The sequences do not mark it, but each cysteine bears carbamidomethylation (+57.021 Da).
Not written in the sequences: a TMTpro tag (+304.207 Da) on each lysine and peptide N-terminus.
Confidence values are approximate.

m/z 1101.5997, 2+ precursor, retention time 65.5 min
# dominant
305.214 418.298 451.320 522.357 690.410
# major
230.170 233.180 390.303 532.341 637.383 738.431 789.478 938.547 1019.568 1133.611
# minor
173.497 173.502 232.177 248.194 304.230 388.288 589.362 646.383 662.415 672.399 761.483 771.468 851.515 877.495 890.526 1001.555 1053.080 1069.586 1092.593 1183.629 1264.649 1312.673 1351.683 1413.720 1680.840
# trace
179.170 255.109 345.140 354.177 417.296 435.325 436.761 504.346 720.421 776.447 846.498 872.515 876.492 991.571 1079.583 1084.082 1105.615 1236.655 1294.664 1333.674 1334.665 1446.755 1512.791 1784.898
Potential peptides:
1. INGTVTENMSLTDAK (99%)
PTMs: only the fixed ones; Chemical formula: C81[13C]14H162N20[15N]4O32S; Calculated mass: 2201.1859 Da; Bond coverage: 14 of 14; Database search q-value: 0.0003; From protein: Tight junction protein ZO-1 (Tjp1, A0A0G2K2P5); Location: 232-246
Peak labels:
| m/z | ion |
|---|---|
| 522.357 | y2 |
| 418.298 | b1 |
| 451.320 | y1 |
| 305.214 | whole tag |
| 690.410 | b4 |
| 390.303 | a1 |
| 738.431 | y4 |
| 789.478 | b5 |
| 532.341 | b2 |
| 637.383 | y3 |
| 938.547 | y6 |
| 1019.568 | b7 |
| 1133.611 | b8 |
| 890.526 | b6 |
| 851.515 | y5 |
| 589.362 | b3 |
| 662.415 | a4 |
| 1413.720 | y10 |
| 1183.629 | y8 |
| 1092.593 | precursor-H2O++ |
| 761.483 | a5 |
| 1351.683 | b10 |
| 1264.649 | b9 |
| 1069.586 | y7 |
| 1680.840 | b13 |
| 672.399 | b4-H2O |
| 1312.673 | y9 |
| 771.468 | b5-H2O |
| 1001.555 | b7-H2O |
| 1784.898 | y14 |
| 504.346 | a2 |
| 1334.665 | b10-NH3 |
| 1333.674 | b10-H2O |
| 345.140 | int TEN |
| 1446.755 | b11-H2O |
| 872.515 | b6-H2O |
| 991.571 | a7 |
| 720.421 | y4-H2O |
| 1512.791 | y11 |
| 1236.655 | a9 |
| 1294.664 | y9-H2O |
| 1105.615 | a8 |

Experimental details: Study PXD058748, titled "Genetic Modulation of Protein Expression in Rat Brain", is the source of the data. organism=Rattus norvegicus. The sample: material: whole brain. The digest was prepared with trypsin. Which instrument and fragmentation? Orbitrap Fusion and HCD.